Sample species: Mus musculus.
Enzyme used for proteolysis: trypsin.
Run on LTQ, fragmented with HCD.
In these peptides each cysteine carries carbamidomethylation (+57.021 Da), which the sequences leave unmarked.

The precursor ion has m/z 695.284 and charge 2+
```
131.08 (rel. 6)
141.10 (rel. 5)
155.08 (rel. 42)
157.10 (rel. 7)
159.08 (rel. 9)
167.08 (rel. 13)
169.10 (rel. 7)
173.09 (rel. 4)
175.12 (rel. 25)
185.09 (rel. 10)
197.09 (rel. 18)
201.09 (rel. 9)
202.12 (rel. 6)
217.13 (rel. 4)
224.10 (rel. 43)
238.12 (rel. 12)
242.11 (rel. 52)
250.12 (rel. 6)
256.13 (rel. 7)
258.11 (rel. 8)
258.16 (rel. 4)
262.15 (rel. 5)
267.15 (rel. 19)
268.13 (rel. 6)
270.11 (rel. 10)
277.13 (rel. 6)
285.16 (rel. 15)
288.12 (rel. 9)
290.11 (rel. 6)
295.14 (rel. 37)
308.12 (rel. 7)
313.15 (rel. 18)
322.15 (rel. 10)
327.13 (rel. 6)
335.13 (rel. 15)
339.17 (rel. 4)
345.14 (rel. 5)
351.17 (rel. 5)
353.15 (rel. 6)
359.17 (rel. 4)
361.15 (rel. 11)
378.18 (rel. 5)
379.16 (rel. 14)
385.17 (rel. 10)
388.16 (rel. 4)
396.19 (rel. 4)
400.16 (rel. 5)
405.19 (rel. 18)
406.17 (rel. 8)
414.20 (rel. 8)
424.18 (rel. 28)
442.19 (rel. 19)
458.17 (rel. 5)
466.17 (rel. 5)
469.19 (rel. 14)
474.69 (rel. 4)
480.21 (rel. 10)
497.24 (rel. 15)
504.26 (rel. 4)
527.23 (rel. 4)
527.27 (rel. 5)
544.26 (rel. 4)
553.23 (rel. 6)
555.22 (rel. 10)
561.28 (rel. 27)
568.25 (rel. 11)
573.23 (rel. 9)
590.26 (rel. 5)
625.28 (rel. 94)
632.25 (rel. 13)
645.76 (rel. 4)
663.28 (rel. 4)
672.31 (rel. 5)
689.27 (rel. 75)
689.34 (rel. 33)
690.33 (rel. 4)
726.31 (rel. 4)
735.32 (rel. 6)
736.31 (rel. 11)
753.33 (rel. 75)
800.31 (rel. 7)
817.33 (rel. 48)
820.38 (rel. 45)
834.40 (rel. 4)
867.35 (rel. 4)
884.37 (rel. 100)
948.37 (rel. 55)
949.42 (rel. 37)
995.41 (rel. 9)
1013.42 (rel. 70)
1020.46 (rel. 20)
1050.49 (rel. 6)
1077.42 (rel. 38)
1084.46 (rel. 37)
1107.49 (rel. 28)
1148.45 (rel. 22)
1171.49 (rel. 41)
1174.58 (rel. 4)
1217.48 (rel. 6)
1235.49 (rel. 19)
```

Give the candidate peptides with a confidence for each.
GPSAEMQGYM(+15.99)M(+15.99)R (prob. 99%)

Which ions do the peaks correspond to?
| m/z | ion |
|---|---|
| 155.08 | b2 |
| 175.12 | y1 |
| 224.10 | b3-H2O |
| 238.12 | internal-PSA-H2O |
| 242.11 | b3 |
| 256.13 | internal-PSA |
| 258.16 | y2-CH4SO |
| 270.11 | internal-SAE-H2O |
| 285.16 | a4 |
| 288.12 | internal-SAE |
| 295.14 | b4-H2O |
| 313.15 | b4 |
| 322.15 | y2 |
| 385.17 | internal-PSAE |
| 405.19 | y3-CH4SO |
| 414.20 | a5 |
| 424.18 | b5-H2O |
| 442.19 | b5 |
| 466.17 | y7-NH3^2 |
| 469.19 | y3 |
| 474.69 | y7^2 |
| 555.22 | b6-H2O |
| 568.25 | y4-CH4SO |
| 573.23 | b6 |
| 625.28 | y5-CH4SO |
| 632.25 | y4 |
| 663.28 | p-CH4SO^2 |
| 689.27 | y5 |
| 753.33 | y6-CH4SO |
| 800.31 | y6-NH3 |
| 817.33 | y6 |
| 884.37 | y7-CH4SO |
| 948.37 | y7 |
| 1013.42 | y8-CH4SO |
| 1077.42 | y8 |
| 1084.46 | y9-CH4SO |
| 1148.45 | y9 |
| 1171.49 | y10-CH4SO |
| 1217.48 | y10-H2O |
| 1235.49 | y10 |

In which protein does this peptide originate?
Ras/Rap GTPase-activating protein SynGAP (Syngap1, F6SEU4), residues 750 to 761.

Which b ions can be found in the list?
b2, b3, b4, b5 and b6.